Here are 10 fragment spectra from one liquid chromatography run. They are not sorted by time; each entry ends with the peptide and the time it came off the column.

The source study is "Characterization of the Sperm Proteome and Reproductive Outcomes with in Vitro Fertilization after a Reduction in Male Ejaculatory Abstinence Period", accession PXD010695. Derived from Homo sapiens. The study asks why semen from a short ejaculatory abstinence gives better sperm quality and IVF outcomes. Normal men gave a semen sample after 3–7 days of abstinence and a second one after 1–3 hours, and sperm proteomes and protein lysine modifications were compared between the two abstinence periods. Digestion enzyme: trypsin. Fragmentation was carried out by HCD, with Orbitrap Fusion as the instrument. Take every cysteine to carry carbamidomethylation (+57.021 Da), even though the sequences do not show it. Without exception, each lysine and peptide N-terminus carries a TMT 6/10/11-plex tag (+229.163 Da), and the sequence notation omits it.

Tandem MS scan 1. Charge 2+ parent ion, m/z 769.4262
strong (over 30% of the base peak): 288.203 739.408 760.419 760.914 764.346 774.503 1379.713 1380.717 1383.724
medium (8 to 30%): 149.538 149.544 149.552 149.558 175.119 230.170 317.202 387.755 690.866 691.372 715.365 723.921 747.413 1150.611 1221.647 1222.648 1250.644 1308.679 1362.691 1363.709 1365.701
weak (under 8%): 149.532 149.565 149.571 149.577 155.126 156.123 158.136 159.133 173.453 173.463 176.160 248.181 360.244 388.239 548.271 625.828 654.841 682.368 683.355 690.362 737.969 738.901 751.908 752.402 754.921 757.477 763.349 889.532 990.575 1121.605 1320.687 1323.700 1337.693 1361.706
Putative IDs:
1) SACTDKELR (0.99)
Peak identities:
175.12 → y1
230.17 → intact tag
288.20 → y2
317.20 → b1
360.24 → a2
387.76 → y4^2
388.24 → b2
548.27 → b3
625.83 → b7^2
682.37 → b8^2
757.48 → y4-NH3
760.42 → prec-H2O^2
760.91 → prec-NH3^2
764.35 → b5
774.50 → y4
889.53 → y5
990.58 → y6
1121.61 → b6
1150.61 → y7
1221.65 → y8
1222.65 → a7
1250.64 → b7
Retention time: 12.4 min

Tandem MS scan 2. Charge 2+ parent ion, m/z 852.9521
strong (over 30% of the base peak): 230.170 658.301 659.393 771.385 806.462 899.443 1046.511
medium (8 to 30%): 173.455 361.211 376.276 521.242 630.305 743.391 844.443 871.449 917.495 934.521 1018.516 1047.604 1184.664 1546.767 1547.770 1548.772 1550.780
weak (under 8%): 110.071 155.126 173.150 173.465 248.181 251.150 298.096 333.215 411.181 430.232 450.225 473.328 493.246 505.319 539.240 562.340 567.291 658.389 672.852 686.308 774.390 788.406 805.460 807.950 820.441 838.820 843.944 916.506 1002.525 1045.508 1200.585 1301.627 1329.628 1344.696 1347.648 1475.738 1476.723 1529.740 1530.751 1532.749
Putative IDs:
1) MCHLQFPGEK (0.99)
Peak identities:
110.07 → H immonium
230.17 → intact tag
251.15 → internal HL
298.10 → internal CH
333.22 → a1
361.21 → b1
376.28 → y1
411.18 → internal CHL
450.23 → b5^2
493.25 → a2
505.32 → y2
521.24 → b2
539.24 → internal CHLQ
562.34 → y3
630.31 → a3
658.30 → b3
659.39 → y4
672.85 → y9^2
743.39 → a4
771.39 → b4
806.46 → y5
843.94 → prec-H2O^2
844.44 → prec-NH3^2
871.45 → a5
899.44 → b5
916.51 → y6-H2O
917.50 → y6-NH3
934.52 → y6
1018.52 → a6
1046.51 → b6
1047.60 → y7
1184.66 → y8
1200.59 → b8
1301.63 → a9
1329.63 → b9
1344.70 → y9
Retention time: 22.4 min

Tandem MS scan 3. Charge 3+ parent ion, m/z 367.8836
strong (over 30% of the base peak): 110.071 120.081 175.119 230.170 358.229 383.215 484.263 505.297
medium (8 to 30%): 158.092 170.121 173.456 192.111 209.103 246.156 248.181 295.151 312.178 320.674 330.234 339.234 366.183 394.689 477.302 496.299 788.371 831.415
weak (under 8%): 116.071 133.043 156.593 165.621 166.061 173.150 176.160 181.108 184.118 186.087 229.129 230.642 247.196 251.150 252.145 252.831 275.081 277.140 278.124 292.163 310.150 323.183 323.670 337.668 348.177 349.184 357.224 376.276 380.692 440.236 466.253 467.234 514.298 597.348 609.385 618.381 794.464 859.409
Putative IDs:
1) QFLTAHR (0.99)
Peak identities:
110.07 → H immonium
120.08 → F immonium
156.59 → y2^2
158.09 → y1-NH3
175.12 → y1
181.11 → internal AH-CO
192.11 → y3^2
209.10 → internal AH
230.17 → intact tag
295.15 → y2-NH3
310.15 → internal TAH
312.18 → y2
330.23 → a1
358.23 → b1
383.22 → y3
466.25 → y4-H2O
467.23 → y4-NH3
477.30 → a2
484.26 → y4
505.30 → b2
597.35 → y5
618.38 → b3
Likely co-fragmented peptide: HFCGGALIHAR (4+, m/z 367.70): y2 246.16, y4 496.30, b2 514.30, y5 609.39, b5 788.37, y8 794.46, b6 859.41
Retention time: 16.0 min

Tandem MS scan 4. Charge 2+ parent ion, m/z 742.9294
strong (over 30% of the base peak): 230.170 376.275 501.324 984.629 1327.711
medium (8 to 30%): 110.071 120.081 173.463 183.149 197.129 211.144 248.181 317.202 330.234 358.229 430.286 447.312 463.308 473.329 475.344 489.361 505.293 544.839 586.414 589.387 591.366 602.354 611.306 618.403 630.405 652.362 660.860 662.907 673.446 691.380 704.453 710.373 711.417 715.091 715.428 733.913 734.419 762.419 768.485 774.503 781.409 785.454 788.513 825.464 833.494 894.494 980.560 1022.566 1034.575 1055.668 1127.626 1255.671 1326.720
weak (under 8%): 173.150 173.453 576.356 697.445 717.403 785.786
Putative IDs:
1) QFFEIQSK (0.99)
Peak identities:
120.08 → F immonium
230.17 → intact tag
330.23 → a1
358.23 → b1
376.28 → y1
463.31 → y2
505.29 → b2
591.37 → y3
652.36 → b3
704.45 → y4
734.42 → prec-NH3^2
781.41 → b4
833.49 → y5
894.49 → b5
980.56 → y6
1127.63 → y7
Retention time: 26.9 min

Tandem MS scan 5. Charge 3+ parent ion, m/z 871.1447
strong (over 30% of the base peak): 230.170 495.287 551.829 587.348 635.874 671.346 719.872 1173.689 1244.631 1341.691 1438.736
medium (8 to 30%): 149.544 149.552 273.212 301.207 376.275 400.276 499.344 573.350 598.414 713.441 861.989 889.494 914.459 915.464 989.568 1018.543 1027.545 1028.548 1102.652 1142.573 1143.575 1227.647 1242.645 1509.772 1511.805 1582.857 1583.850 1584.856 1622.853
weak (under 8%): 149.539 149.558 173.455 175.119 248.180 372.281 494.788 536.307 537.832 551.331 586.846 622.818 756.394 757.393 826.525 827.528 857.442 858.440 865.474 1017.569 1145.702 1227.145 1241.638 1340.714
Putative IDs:
1) ASEKDIAPPPEECLQLLSR (0.99)
Peak identities:
175.12 → y1
230.17 → intact tag
273.21 → a1
301.21 → b1
495.29 → b5^2
551.83 → b6^2
587.35 → b7^2
622.82 → y10^2
635.87 → b8^2
671.35 → y11^2
719.87 → y12^2
865.47 → prec-NH3^3
889.49 → y7
989.57 → b5
1018.54 → y8
1102.65 → b6
1173.69 → b7
1244.63 → y10
1341.69 → y11
1438.74 → y12
1509.77 → y13
1622.85 → y14
Retention time: 25.8 min

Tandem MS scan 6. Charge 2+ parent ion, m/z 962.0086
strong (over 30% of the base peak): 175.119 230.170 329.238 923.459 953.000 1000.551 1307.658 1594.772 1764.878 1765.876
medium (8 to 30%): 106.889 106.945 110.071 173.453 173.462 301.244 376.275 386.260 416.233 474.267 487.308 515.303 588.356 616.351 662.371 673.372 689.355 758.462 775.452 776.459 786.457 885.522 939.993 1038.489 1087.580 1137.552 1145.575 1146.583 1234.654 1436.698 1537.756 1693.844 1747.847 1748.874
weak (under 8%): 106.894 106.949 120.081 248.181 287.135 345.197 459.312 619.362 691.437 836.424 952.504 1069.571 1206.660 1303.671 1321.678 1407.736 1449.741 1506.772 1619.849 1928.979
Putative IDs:
1) VGTEGLVDSFSQGLER (0.99)
Peak identities:
120.08 → F immonium
175.12 → y1
230.17 → intact tag
287.14 → y2-NH3
301.24 → a1
329.24 → b1
386.26 → b2
459.31 → a3
474.27 → y4
487.31 → b3
588.36 → a4
616.35 → b4
673.37 → b5
689.36 → y6
758.46 → a6
786.46 → b6
836.42 → y7
885.52 → b7
923.46 → y8
953.00 → prec-H2O^2
1000.55 → b8
1038.49 → y9
1069.57 → b9-H2O
1087.58 → b9
1137.55 → y10
1206.66 → a10
1234.65 → b10
1303.67 → b11-H2O
1307.66 → y12
1321.68 → b11
1436.70 → y13
1449.74 → b12
1506.77 → b13
1537.76 → y14
1594.77 → y15
1619.85 → b14
Retention time: 30.4 min

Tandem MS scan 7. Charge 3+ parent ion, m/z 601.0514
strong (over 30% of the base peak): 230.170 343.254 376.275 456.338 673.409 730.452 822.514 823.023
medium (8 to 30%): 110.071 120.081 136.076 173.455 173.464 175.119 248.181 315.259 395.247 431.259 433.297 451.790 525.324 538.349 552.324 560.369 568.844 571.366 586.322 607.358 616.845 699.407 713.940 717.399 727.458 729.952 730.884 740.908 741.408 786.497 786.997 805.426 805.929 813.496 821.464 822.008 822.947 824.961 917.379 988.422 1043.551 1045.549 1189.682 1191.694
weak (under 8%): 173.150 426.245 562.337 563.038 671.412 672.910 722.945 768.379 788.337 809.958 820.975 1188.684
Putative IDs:
1) LIPESLKEGK (0.99)
Peak identities:
230.17 → intact tag
315.26 → a1
343.25 → b1
376.28 → y1
433.30 → y2
451.79 → y4-NH3^2
456.34 → b2
562.34 → y3
673.41 → y8^2
729.95 → y9^2
730.45 → y9^2 M+1
Retention time: 24.1 min

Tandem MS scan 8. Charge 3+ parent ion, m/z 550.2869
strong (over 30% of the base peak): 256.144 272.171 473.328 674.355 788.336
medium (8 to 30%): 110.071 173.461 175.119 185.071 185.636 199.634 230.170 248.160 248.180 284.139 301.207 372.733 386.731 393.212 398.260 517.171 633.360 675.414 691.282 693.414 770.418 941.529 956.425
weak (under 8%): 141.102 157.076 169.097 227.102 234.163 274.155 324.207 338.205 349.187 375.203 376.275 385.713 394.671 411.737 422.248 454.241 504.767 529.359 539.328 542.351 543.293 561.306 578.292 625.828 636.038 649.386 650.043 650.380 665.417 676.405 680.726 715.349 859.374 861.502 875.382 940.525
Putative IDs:
1) APPPTPAPSGCDPR (0.90)
Peak identities:
175.12 → y1
230.17 → intact tag
272.17 → y2
301.21 → b1
393.21 → internal PPPT
394.67 → y7^2
398.26 → b2
517.17 → internal PSGCD
561.31 → internal PPPTPA
665.42 → a5
691.28 → y6
693.41 → b5
788.34 → y7
859.37 → y8
861.50 → b7
956.43 → y9
Retention time: 13.8 min

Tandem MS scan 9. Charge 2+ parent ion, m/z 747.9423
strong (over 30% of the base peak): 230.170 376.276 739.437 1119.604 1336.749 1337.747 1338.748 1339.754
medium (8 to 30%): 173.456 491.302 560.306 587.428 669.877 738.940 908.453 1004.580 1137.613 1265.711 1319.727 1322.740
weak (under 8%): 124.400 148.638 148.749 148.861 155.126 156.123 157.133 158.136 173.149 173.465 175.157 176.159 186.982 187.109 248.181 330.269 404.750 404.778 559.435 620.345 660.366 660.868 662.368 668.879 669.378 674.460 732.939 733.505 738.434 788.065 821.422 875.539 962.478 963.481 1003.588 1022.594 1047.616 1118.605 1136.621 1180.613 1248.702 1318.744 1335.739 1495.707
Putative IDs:
1) KSSNEDK (0.95)
Peak identities:
230.17 → intact tag
376.28 → y1
491.30 → y2
559.44 → a1
560.31 → b6^2
587.43 → b1
620.35 → y3
674.46 → b2
738.94 → prec-H2O^2
739.44 → prec-H2O^2 M+1
821.42 → y5
875.54 → b4
908.45 → y6
1004.58 → b5
1119.60 → b6
Retention time: 9.8 min

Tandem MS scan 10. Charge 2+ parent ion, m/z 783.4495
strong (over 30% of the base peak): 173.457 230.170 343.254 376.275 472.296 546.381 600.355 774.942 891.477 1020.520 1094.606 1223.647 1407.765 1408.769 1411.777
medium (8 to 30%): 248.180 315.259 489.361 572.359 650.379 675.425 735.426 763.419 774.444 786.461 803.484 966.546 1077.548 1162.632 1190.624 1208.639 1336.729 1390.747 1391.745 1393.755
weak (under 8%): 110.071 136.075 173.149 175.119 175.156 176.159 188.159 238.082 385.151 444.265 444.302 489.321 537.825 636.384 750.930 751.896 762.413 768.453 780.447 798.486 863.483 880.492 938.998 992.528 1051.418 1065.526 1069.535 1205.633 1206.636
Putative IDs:
1) IEQYQEGLK (0.99)
Peak identities:
136.08 → Y immonium
230.17 → intact tag
315.26 → a1
343.25 → b1
376.28 → y1
444.30 → a2
472.30 → b2
489.36 → y2
546.38 → y3
572.36 → a3
600.36 → b3
675.43 → y4
735.43 → a4
763.42 → b4
774.44 → prec-H2O^2
774.94 → prec-NH3^2
786.46 → y5-NH3
803.48 → y5
863.48 → a5
891.48 → b5
966.55 → y6
992.53 → a6
1020.52 → b6
1077.55 → b7
1094.61 → y7
1162.63 → a8
1190.62 → b8
1205.63 → y8-H2O
1206.64 → y8-H2O M+1
1223.65 → y8
Retention time: 22.2 min